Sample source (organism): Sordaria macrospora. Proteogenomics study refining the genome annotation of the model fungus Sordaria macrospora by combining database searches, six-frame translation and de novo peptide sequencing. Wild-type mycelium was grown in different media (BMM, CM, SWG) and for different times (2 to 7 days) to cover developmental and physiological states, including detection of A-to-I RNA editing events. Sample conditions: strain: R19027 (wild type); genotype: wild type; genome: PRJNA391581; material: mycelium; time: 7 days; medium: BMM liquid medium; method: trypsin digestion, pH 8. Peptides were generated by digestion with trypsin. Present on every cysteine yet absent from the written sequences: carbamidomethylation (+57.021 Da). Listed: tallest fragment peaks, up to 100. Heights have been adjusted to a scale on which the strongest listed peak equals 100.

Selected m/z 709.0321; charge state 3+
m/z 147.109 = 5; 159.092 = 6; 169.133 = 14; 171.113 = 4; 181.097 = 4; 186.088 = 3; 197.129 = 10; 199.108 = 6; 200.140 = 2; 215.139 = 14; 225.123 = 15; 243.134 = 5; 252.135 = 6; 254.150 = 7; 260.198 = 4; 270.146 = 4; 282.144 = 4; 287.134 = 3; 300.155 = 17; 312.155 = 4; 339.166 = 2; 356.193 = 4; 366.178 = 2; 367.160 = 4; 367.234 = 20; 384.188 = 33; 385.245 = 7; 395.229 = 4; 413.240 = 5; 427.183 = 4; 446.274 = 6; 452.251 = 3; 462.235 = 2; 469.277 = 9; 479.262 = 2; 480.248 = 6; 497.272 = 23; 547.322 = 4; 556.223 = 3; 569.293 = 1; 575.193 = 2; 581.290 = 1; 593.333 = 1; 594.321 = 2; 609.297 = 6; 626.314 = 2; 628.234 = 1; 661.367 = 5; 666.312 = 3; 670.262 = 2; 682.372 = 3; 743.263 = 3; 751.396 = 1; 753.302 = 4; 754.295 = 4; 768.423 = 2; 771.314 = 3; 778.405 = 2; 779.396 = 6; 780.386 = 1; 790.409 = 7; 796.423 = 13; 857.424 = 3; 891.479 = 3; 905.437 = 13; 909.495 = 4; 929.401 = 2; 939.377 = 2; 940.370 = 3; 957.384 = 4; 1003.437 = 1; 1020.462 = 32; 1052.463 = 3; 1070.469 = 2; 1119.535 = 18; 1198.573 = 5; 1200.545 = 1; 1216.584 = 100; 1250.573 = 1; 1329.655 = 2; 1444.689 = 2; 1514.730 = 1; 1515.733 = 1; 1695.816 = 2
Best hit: ELGIPTANLPVDDENTWIK
Certainty: 99%
Modified residues: none
Chemical formula: C95H149N23O32
Matched intensity: 77%
Bonds covered: 15 of 18
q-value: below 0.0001
Measured neutral mass: 2124.074 Da
Order not fixed by the main ion series: E1-L2, P5-T6, I18-K19
Peak assignments:
- 159.092: imm. W
- 169.133: PV-CO internal
- 171.113: LG internal
- 181.097: PT-H2O internal
- 186.088: AN internal
- 197.129: PV internal
- 199.108: PT internal
- 215.139: a2
- 225.123: b2-H2O
- 243.134: b2
- 252.135: PTA-H2O internal
- 260.198: y2
- 270.146: PTA internal
- 282.144: b3-H2O
- 287.134: TAN internal
- 300.155: b3
- 312.155: PVD internal
- 384.188: PTAN internal
- 385.245: a4
- 395.229: b4-H2O
- 413.240: b4
- 427.183: PVDD internal
- 446.274: y3
- 497.272: PTANL internal
- 547.322: y4
- 556.223: PVDDE internal
- 593.333: b6-H2O
- 594.321: PTANLP internal
- 661.367: y5
- 670.262: PVDDEN internal
- 682.372: b7
- 768.423: a8
- 778.405: b8-H2O
- 779.396: b8-NH3
- 790.409: y6
- 796.423: b8
- 905.437: y7
- 909.495: b9
- 1003.437: y8-NH3
- 1020.462: y8
- 1119.535: y9
- 1198.573: y10-H2O
- 1216.584: y10
- 1329.655: y11
- 1514.730: y13
- 1515.733: y13 isotope
- 1695.816: y15-NH3